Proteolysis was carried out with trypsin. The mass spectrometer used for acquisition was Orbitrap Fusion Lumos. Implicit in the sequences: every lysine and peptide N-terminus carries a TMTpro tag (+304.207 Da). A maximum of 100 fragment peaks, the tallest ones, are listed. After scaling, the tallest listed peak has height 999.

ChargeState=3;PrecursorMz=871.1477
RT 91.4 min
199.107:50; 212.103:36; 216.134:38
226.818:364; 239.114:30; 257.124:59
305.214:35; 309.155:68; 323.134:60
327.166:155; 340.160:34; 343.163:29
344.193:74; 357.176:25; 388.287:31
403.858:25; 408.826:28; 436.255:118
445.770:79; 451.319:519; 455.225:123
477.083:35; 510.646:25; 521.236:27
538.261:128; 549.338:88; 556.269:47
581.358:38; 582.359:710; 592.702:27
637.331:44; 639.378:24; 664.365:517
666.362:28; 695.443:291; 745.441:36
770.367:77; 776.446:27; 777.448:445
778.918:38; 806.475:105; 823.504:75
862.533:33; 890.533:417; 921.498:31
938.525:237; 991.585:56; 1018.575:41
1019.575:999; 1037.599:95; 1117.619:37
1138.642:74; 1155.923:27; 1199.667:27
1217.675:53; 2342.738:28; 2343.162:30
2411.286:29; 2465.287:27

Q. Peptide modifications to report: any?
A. The answer is no.

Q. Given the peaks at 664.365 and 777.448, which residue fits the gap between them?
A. The peaks are 113.083 apart, matching leucine or isoleucine (L/I) with residue mass 113.084.

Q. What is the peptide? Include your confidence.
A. MLDILEPTQQTVDQLMK
Match probability: 0.99

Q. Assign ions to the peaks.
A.
199.107	PT internal
257.124	QQ internal
305.214	tag ion
309.155	PTQ-H2O internal
327.166	PTQ internal
343.163	VDQ internal
357.176	DQL internal
436.255	b1
451.319	y1
455.225	PTQQ internal
549.338	b2
556.269	PTQQT internal
582.359	y2
664.365	b3
695.443	y3
777.448	b4
806.475	y4-NH3
823.504	y4
862.533	a5
890.533	b5
921.498	y5-NH3
938.525	y5
991.585	a6
1019.575	b6
1037.599	y6
1138.642	y7
1199.667	b8-H2O
1217.675	b8

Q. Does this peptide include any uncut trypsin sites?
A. Zero missed sites.

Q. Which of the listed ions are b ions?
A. b1, b2, b3, b4, b5, b6 and b8.

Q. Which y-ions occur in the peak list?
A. y1, y2, y3, y4, y5, y6 and y7.